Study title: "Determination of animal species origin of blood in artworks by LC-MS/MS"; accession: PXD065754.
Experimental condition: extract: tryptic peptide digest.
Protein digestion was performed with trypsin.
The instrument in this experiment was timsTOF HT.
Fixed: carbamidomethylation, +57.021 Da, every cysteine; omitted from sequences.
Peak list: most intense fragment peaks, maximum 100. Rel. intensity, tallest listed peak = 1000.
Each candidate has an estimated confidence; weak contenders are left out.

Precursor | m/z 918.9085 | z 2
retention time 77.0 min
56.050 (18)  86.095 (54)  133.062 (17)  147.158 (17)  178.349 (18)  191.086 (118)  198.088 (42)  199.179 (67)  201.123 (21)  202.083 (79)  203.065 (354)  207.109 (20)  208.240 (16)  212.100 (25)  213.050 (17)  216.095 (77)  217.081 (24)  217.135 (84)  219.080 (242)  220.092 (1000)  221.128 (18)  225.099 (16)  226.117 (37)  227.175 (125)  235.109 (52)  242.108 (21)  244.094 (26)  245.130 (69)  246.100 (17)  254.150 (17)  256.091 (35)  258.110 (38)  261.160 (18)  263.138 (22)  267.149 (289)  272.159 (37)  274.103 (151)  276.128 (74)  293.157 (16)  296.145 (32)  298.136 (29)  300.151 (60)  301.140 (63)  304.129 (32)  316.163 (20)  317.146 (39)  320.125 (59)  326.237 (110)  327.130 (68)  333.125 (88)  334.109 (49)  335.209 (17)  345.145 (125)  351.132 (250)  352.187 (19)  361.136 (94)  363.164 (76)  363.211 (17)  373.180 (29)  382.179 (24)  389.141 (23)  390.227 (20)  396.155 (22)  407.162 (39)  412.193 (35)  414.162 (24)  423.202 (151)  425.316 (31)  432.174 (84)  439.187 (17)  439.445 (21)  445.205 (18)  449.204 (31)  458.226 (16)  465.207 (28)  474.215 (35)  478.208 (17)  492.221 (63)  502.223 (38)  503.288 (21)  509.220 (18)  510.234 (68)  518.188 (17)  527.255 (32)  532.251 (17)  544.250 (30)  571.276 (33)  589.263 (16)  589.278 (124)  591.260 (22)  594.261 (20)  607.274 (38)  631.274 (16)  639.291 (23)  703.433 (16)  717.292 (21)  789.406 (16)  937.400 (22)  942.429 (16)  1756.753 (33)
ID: FFQSFGDLSSADAIMSN
Confidence in the match: fairly high
Modifications: none
Chemical formula: C81H117N19O28S
Precursor error: -0.6 ppm
Intensity explained: 58%
Cleavages seen: 6 of 16
Taxon: Felis catus
Specificity: one end was not made by the enzyme
Fragment assignments: 86.095 is immonium L/I | 133.062 is y_1 | 191.086 is MS-CO internal | 201.123 is LS internal | 202.083 is y_2-H2O | 203.065 is y_2-NH3 | 217.135 is IM-CO internal | 219.080 is MS internal | 220.092 is y_2 | 235.109 is SF internal | 245.130 is IM internal | 256.091 is SAD-H2O internal | 267.149 is a_2 | 274.103 is SAD internal | 320.125 is FGD internal | 333.125 is y_3-H2O | 334.109 is y_3-NH3 | 351.132 is y_3 | 361.136 is SSAD internal | 363.164 is FQS internal | 423.202 is b_3 | 492.221 is b_4-H2O | 510.234 is b_4 | 639.291 is b_5-H2O | 942.429 is b_8